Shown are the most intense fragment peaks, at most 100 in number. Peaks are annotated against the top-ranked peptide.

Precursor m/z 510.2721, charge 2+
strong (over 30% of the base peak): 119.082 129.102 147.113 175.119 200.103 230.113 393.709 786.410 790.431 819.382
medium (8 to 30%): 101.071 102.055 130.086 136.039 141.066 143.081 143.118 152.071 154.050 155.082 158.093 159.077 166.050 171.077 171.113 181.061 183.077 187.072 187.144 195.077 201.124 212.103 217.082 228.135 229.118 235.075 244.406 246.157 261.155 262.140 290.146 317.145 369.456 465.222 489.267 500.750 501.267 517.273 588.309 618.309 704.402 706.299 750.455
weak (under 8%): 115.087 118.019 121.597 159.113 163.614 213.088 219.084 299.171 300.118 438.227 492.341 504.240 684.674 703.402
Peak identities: Q immonium = 101.071, y1-H2O = 129.102, y1-NH3 = 130.086, y1 = 147.113, b2-H2O = 212.103, b2-NH3 = 213.088, internal IGG = 228.135, b2 = 230.113, y2 = 262.140, b3-NH3 = 300.118, b3 = 317.145, y5 = 489.267, precursor-H2O^2 = 501.267, y7 = 703.402, y8 = 790.431
Sequence: TQSTIGGIDK (prob. 0.99)
Cleavages seen: 5 of 9
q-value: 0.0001
From protein: protein-ribulosamine 3-kinase (Bm9442, A0A4E9FHY7)
Residues: 275-284
Protein's organism: Brugia malayi
Neutral mass: 1018.530 Da
Residues the ladder does not order: T1-Q2, T4-I5, G6-I8

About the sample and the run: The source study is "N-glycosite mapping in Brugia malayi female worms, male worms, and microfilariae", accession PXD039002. The sample was sourced from Brugia malayi. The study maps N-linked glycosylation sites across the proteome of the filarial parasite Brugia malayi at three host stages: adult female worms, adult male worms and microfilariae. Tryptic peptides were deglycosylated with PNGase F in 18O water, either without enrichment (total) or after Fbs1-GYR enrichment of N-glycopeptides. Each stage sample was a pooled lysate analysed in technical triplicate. Experimental condition: material: whole worms; time: adult male; treatment: PNGase F deglycosylation in 18O water; extract: total tryptic peptides (no enrichment). The sample was digested using trypsin. What were the spectra measured on? Q Exactive.